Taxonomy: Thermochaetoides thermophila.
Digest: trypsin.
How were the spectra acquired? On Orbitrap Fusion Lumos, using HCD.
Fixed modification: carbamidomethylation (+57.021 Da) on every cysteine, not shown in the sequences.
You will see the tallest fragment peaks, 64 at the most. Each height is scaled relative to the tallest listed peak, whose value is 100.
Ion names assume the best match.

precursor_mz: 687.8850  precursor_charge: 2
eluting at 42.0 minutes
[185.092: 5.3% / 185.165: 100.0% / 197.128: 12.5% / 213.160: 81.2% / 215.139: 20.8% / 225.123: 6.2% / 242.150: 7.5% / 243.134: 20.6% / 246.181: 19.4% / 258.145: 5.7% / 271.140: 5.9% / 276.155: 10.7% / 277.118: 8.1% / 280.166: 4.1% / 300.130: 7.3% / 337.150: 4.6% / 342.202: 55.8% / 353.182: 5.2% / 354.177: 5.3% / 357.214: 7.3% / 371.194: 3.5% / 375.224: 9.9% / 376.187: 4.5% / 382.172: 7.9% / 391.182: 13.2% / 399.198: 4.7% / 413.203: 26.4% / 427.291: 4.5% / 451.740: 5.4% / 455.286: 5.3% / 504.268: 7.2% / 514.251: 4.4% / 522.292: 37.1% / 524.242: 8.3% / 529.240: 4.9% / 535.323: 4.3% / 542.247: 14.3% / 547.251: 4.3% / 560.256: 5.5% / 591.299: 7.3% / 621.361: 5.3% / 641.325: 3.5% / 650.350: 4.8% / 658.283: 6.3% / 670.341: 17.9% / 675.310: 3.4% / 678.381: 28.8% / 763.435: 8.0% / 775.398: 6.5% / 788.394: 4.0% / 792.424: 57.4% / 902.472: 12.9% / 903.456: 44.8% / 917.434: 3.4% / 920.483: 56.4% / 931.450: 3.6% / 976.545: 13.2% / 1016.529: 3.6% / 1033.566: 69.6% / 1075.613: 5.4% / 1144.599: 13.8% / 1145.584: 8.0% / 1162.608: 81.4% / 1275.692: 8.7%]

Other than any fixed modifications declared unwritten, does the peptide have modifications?
No modification to report.

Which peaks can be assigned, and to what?
185.165	a2+
213.160	b2+
215.139	int LE-CO
225.123	int LE-H2O
242.150	int IQ
243.134	int LE
246.181	y2+
271.140	int NGV
277.118	int FE
300.130	int QNG
342.202	b3+
353.182	int EIQ-H2O
357.214	y3-H2O+
371.194	int EIQ
375.224	y3+
376.187	int VFE
399.198	int QNGV
427.291	a4+
451.740	y8-H2O++
455.286	b4+
522.292	y4+
621.361	y5+
678.381	y6+
775.398	y7-NH3+
792.424	y7+
902.472	y8-H2O+
903.456	y8-NH3+
920.483	y8+
1033.566	y9+
1144.599	y10-H2O+
1145.584	y10-NH3+
1162.608	y10+
1275.692	y11+

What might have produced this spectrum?
1. VLEIQNGVFEVK, probability 99%

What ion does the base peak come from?
The m/z 185.165 peak is a2+, meaning the first 2 residues (VL), charge 1+, minus CO.

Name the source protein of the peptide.
Iron-sulfur cluster biogenesis chaperone, mitochondrial (CTHT_0033740, G0S5V3, Chaetomium thermophilum), residues 242 to 253.

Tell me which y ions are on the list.
y2, y3, y4, y5, y6, y7, y8, y9, y10 and y11.

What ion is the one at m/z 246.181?
m/z 246.181 is assigned as y2+, that is, the last 2 residues (VK), charge 1+.